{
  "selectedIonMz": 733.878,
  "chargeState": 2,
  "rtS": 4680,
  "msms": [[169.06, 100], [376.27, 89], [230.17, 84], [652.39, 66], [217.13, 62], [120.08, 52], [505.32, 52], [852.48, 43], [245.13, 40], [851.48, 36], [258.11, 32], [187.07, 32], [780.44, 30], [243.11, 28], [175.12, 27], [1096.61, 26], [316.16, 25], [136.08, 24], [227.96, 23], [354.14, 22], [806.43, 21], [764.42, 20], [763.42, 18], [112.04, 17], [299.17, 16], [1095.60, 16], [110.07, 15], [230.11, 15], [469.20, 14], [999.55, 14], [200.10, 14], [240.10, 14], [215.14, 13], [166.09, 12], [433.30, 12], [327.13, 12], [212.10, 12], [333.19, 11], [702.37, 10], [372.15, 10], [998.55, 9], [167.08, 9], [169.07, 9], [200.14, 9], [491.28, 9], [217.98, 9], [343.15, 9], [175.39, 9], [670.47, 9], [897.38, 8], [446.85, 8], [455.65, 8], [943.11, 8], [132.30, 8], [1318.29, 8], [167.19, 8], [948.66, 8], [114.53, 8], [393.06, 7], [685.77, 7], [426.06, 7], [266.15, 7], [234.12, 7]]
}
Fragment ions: y1 = 376.27, y2 = 505.32, y3 = 652.39, y4 = 780.44, y5 = 851.48, y6 = 998.55, y7 = 1095.60, b2 = 187.07, b3 = 258.11, b4 = 372.15, b5 = 469.20, y4-NH3 = 763.42, b2-H2O = 169.06, b3-H2O = 240.10, b4-H2O = 354.14, a3 = 230.11, int. AQ = 200.10, int. NP = 212.10, int. PF-CO = 217.13, int. GAN = 243.11, int. PF = 245.13, int. PFA = 316.16, imm(F) = 120.08, tag ion = 230.17
Peptide call: [+42.0106]-SGANPFAQFEK[+229.1629]
Probability correct: 0.99
Modifications: acetylation on the N-terminus and a TMT 6/10/11-plex tag on K11 | Formula: C64[13C]4H100N15[15N]O20 | Explained intensity: 64% | Backbone bonds with an ion: 9 of 10 | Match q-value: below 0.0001 | Order taken from the database: S1-G2

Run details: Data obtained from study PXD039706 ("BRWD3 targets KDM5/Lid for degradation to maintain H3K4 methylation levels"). Origin (species): Drosophila melanogaster. Enzyme used for proteolysis: trypsin. Measured on Orbitrap Fusion (HCD).